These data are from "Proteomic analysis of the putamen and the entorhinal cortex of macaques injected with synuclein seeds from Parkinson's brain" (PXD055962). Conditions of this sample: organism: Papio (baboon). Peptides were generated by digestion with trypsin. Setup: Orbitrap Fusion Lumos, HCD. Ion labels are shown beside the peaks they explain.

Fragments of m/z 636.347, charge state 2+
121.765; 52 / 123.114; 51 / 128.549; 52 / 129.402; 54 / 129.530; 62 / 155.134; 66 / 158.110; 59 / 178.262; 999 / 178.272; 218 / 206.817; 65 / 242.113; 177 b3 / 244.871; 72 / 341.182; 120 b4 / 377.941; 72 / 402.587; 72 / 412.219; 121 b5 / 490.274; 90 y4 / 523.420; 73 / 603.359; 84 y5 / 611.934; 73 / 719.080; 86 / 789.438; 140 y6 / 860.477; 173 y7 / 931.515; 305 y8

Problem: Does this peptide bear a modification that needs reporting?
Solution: Yes; acetylation on the N-terminus.

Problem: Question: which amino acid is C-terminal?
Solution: R, that is, arginine.

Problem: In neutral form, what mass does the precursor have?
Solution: Result 1270.679 Da; calc: (m/z − 1.00728) × 2.

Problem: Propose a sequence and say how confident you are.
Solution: (ac)-AAGVAAWLPFAR
Certainty: 99%

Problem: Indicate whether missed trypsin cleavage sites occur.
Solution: Count: 0.

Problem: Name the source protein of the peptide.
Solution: Potassium voltage-gated channel subfamily D member 3 (KCND3, A0A096MKK4, Papio anubis), residues 2 to 13 (other genes whose proteins hold it: 1).